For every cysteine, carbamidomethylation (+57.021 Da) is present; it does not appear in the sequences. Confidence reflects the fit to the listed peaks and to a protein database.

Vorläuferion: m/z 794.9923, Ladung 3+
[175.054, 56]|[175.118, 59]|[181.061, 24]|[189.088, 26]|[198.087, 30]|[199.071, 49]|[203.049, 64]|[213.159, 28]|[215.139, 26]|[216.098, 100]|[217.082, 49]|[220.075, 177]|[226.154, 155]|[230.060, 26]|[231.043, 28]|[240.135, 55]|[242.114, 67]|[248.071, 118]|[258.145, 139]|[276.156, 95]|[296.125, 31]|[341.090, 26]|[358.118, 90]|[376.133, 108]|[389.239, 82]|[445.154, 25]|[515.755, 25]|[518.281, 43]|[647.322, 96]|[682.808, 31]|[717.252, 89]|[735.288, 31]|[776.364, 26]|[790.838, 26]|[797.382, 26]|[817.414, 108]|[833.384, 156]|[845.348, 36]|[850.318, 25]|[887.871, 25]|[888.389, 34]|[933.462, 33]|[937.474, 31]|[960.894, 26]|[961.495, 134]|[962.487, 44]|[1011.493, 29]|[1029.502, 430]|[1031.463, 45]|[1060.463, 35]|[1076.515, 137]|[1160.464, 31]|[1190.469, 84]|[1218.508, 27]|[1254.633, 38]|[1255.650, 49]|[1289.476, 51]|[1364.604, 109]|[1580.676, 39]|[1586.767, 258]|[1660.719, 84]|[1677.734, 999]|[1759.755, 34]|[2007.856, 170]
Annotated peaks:
y2 276.156
y3 389.239
y4 518.281
y5 647.322
y6 776.364
y7 833.384
y8 961.495
y9 1076.515
y11 1364.604
y11^2 682.808
y13 1580.676
y13^2 790.838
y14 1677.734
y16^2 960.894
y17 2007.856
b2 248.071
b3 376.133
y2-H2O 258.145
y14-NH3 1660.719
y15-NH3^2 887.871
b2-H2O 230.060
b3-H2O 358.118
b4-H2O 445.154
b11-H2O 1289.476
a2 220.075
internal SE-CO 189.088
internal SQ-H2O 198.087
internal SE-H2O 199.071
internal SQ 216.098
internal SE 217.082
internal PSECQD 717.252
Peptide call: CSQSENPSECQDKGEEELEK, near certain
Modified residues: only the fixed ones
Theoretical neutral mass: 2381.9587 Da
Intensity explained: 62%
Bond coverage: 14 of 19
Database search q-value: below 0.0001
From protein: Alpha fetoprotein (AFP, A0AC11AZ74)
Residues: 385-404
Measured neutral mass: 2381.955 Da
Residues the ladder does not order: C1-S2, E5-N6, S8-E9, C10-Q11, E19-K20

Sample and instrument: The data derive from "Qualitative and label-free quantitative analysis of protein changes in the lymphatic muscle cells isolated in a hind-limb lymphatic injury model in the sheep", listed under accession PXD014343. The sample was sourced from Ovis aries. Recorded for this sample: material: primary lymphatic muscle cells (cultured); medium: DMEM high glucose with 10% fetal bovine serum; pooling: cells pooled from three sheep by leg of origin. Protease for the digest: trypsin. Acquired on Q Exactive.